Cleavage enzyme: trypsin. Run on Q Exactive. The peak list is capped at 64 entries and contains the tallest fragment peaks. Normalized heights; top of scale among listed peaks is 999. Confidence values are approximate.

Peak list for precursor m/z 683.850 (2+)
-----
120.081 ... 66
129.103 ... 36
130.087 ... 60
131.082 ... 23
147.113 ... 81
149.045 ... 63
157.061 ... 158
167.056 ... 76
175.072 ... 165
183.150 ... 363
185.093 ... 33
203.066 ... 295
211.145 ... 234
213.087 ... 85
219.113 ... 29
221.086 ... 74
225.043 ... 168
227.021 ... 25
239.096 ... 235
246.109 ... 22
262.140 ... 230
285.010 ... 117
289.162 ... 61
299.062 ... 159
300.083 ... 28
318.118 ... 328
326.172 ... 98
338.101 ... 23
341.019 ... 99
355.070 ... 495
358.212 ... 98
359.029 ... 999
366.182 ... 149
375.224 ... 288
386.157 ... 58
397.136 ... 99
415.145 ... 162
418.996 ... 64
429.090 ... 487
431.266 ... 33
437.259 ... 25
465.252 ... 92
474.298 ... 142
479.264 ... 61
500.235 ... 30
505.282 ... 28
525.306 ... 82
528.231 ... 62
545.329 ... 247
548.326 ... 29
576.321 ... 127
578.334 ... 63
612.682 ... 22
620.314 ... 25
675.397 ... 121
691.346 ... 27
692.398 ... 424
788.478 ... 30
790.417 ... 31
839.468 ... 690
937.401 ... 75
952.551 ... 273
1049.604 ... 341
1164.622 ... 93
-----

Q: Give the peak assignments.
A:
  839.468 y7
  692.398 y6
  183.150 int. PL-CO
  1049.604 y9
  203.066 b2
  375.224 y3
  952.551 y8
  545.329 y5
  211.145 int. PL
  262.140 y2
  175.072 a2
  415.145 b4
  366.182 int. FFA
  474.298 y4
  576.321 int. PLFFA
  397.136 b4-H2O
  326.172 int. DPL
  358.212 int. PLF
  1164.622 y10
  465.252 int. FFAV
  213.087 int. DP
  525.306 y9^2
  147.113 y1
  120.081 immonium F
  528.231 b5
  479.264 int. LFFA
  130.087 y1-NH3
  129.103 y1-H2O
  431.266 int. FAVI
  185.093 int. DP-CO
  500.235 a5
  219.113 int. FA
  300.083 b3-H2O
  505.282 int. PLFF

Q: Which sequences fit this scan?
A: {"SDDPLFFAVIDK": "99%"}

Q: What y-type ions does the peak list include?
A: y1, y2, y3, y4, y5, y6, y7, y8, y9 and y10.